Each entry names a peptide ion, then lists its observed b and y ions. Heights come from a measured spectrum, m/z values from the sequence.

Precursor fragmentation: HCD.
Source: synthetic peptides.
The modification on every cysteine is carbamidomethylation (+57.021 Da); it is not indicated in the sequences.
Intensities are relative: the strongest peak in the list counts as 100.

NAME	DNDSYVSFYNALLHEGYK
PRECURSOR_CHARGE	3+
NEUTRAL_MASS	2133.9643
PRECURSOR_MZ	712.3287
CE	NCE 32
# m/z|intensidade|atribuição
147.1128|25|y_1
230.0771|100|b_2
310.1761|9|y_2
317.1532|4|y_5^2+
345.1041|49|b_3
367.1976|31|y_3
373.6952|2|y_6^2+
430.2372|4|y_7^2+
432.1361|19|b_4
465.7558|6|y_8^2+
496.2402|41|y_4
522.7773|9|y_9^2+
595.1995|7|b_5
604.3090|34|y_10^2+
633.2991|92|y_5
677.8431|27|y_11^2+
721.3591|89|y_12^2+
746.3832|81|y_6
770.8934|52|y_13^2+
781.2999|3|b_7
852.4250|19|y_14^2+
859.4672|63|y_7
895.9410|15|y_15^2+
930.5043|67|y_8
953.4545|11|y_16^2+
1010.4760|4|y_17^2+
1044.5472|81|y_9
1207.6106|67|y_10
1354.6790|22|y_11
1441.7111|56|y_12
1540.7794|6|y_13
$$$$

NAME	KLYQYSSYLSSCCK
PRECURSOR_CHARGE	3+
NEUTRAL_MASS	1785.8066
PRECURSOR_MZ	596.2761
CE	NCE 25
# m/z|intensidade|atribuição
147.1128|2|y_1
277.6067|1|y_4^2+
307.1435|6|y_2
321.1227|7|y_5^2+
348.6894|1|b_5^2+
377.6648|8|y_6^2+
392.2054|2|b_6^2+
405.2496|2|b_3
459.1964|3|y_7^2+
467.1741|9|y_3
517.2531|2|b_8^2+
533.3082|7|b_4
554.2061|24|y_4
573.7951|2|b_9^2+
617.3112|3|b_10^2+
641.2382|100|y_5
696.3715|6|b_5
754.3222|33|y_6
783.4036|4|b_6
870.4356|22|b_7
917.3856|6|y_7
1004.4176|5|y_8
1033.4989|32|b_8
1146.5830|3|b_9
$$$$

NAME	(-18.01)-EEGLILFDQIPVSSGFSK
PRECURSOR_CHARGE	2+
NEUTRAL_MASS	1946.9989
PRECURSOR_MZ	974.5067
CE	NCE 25
# m/z|intensidade|atribuição
147.1128|2|y_1
234.1448|7|y_2
381.2133|2|y_3
411.1874|51|b_4
438.2347|5|y_4
524.2715|91|b_5
525.2667|27|y_5
612.2988|17|y_6
637.3555|58|b_6
711.3672|1|y_7
712.8746|2|y_13^2+
769.4167|4|y_14^2+
784.4240|16|b_7
808.4199|100|y_8
899.4509|3|b_8
921.5040|13|y_9
1027.5095|5|b_9
1049.5626|8|y_10
1140.5935|23|b_10
1164.5895|28|y_11
1311.6580|33|y_12
1424.7421|24|y_13
1537.8260|2|y_14
$$$$

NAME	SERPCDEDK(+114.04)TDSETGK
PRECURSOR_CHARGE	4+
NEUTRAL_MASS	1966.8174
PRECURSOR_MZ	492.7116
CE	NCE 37
# m/z|intensidade|atribuição
147.1128|34|y_1
187.0951|8|b_3^2+
204.1343|72|y_2
217.0819|52|b_2
305.1819|100|y_3
318.6454|2|y_6^2+
373.1830|61|b_3
434.2245|21|y_4
437.6716|4|b_7^2+
470.2358|6|b_4
490.2382|5|y_8^2+
495.1851|3|b_8^2+
521.2566|75|y_5
630.2664|22|b_5
636.2835|77|y_6
737.3312|82|y_7
745.2933|56|b_6
874.3359|14|b_7
979.4691|4|y_8
989.3629|23|b_8
$$$$

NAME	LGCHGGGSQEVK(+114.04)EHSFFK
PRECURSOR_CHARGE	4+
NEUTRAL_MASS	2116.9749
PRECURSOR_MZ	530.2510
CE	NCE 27
# m/z|intensidade|atribuição
147.1128|16|y_1
171.1128|15|b_2
234.6048|2|b_4^2+
294.1812|5|y_2
333.1739|2|y_5^2+
379.2014|3|y_8^3+
427.6823|7|b_9^2+
441.2496|2|y_3
492.2036|5|b_10^2+
518.7642|13|y_7^2+
568.2984|22|y_8^2+
596.6202|15|y_15^3+
632.8196|27|y_9^2+
639.2668|4|b_7
649.9637|12|y_16^3+
665.3406|8|y_5
668.9709|100|y_17^3+
696.8489|8|y_10^2+
726.2988|8|b_8
727.3281|4|b_13^2+
794.3832|7|y_6
825.8972|8|y_14^2+
854.3574|6|b_9
894.4266|4|y_15^2+
1036.5210|4|y_7
$$$$

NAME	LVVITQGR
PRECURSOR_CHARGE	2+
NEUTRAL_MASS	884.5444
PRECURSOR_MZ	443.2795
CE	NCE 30
# m/z|intensidade|atribuição
175.1190|4|y_1
213.1598|40|b_2
232.1404|2|y_2
312.2282|7|b_3
360.1990|4|y_3
461.2467|36|y_4
574.3307|42|y_5
673.3992|100|y_6
772.4676|9|y_7
$$$$

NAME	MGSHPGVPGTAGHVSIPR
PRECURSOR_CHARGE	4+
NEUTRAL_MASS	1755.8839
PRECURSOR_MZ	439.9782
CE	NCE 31
# m/z|intensidade|atribuição
175.1190|4|y_1
272.1717|12|y_2
284.1208|9|b_6^2+
333.6550|2|b_7^2+
354.7112|12|y_6^2+
364.5367|34|y_11^3+
383.2219|9|y_7^2+
385.2558|5|y_3
413.1602|9|b_4
418.7405|10|y_8^2+
448.9176|6|y_14^3+
469.2643|11|y_9^2+
472.2878|53|y_4
494.6039|5|y_15^3+
497.7751|30|y_10^2+
528.2646|4|b_17^3+
542.6218|17|y_17^3+
546.3015|100|y_11^2+
567.2344|11|b_6
571.3562|36|y_5
595.8356|3|y_12^2+
624.3464|1|y_13^2+
666.3028|17|b_7
672.8727|23|y_14^2+
708.4152|10|y_6
765.4366|16|y_7
836.4737|8|y_8
937.5214|4|y_9
994.5428|7|y_10
1091.5956|15|y_11
$$$$

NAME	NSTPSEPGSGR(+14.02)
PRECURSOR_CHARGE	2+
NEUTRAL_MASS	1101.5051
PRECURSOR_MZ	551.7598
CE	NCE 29
# m/z|intensidade|atribuição
202.0822|19|b_2
244.1348|2|y_5^2+
303.1299|6|b_3
390.2096|1|y_4
400.6985|42|y_8^2+
451.2223|14|y_9^2+
487.2623|35|y_5
616.3049|5|y_6
703.3369|8|y_7
800.3897|100|y_8
901.4374|7|y_9
$$$$

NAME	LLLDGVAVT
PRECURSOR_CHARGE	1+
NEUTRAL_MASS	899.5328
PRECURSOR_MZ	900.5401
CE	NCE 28
# m/z|intensidade|atribuição
227.1754|6|b_2
290.1711|4|y_3
340.2595|7|b_3
455.2864|11|b_4
512.3079|6|b_5
561.2878|7|y_6
611.3763|59|b_6
674.3719|19|y_7
682.4134|82|b_7
781.4818|100|b_8
$$$$

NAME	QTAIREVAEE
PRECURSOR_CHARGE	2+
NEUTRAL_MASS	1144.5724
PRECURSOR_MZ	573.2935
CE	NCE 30
# m/z|intensidade|atribuição
148.0604|100|y_1
230.1135|27|b_2
277.1030|24|y_2
348.1401|26|y_3
499.7669|22|b_9^2+
732.3522|35|y_6
798.4468|26|b_7
845.4363|25|y_7
869.4839|41|b_8
916.4734|98|y_8
998.5266|27|b_9
1017.5211|24|y_9
$$$$

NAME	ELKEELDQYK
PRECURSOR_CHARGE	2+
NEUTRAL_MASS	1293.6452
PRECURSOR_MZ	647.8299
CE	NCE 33
# m/z|intensidade|atribuição
147.1128|44|y_1
243.1339|9|b_2
310.1761|50|y_2
371.2289|6|b_3
438.2347|27|y_3
500.2715|17|b_4
526.7666|90|y_8^2+
553.2617|33|y_4
583.3086|26|y_9^2+
629.3141|7|b_5
666.3457|37|y_5
742.3981|3|b_6
795.3883|61|y_6
857.4251|9|b_7
924.4309|100|y_7
985.4836|5|b_8
1052.5259|40|y_8
1148.5470|2|b_9
$$$$